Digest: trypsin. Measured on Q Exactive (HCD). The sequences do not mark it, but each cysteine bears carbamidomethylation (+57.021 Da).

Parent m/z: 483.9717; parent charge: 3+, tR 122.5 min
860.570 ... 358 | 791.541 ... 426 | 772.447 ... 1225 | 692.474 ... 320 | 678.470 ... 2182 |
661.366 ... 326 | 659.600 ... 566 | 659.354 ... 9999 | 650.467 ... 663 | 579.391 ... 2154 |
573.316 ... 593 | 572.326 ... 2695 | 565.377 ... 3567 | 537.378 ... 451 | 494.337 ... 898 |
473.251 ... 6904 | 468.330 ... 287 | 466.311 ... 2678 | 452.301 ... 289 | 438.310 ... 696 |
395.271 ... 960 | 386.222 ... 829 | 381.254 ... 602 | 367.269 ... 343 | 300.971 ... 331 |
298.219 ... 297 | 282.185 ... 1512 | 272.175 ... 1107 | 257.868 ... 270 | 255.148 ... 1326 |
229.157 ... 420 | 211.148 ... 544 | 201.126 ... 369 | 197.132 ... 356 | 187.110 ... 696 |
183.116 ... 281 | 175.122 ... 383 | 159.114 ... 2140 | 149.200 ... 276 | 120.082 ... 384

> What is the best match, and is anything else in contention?
VPLALALISVSNPR
Probability: 0.99

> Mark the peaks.
- y6, 659.354
- y4, 473.251
- b6, 565.377
- y5, 572.326
- int. PLALA, 466.311
- b7, 678.470
- int. PLALAL, 579.391
- int. SV-CO, 159.114
- int. PLA, 282.185
- y2-NH3, 255.148
- y7, 772.447
- y2, 272.175
- int. PLAL, 395.271
- b5, 494.337
- y3, 386.222
- int. SV, 187.110
- a7, 650.467
- b4, 381.254
- int. PL, 211.148
- b8, 791.541
- y1, 175.122
- int. IS, 201.126
- b9-H2O, 860.570
- b2, 197.132
- int. IS-H2O, 183.116

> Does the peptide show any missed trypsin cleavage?
None present.

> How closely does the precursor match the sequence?
The calculated value is m/z 483.9644, and the resulting error is +15.0 ppm.

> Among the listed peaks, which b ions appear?
b2, b4, b5, b6, b7 and b8.

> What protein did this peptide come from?
26S proteasome non-ATPase regulatory subunit 2 (PSMD2, Q13200), residues 690 to 703.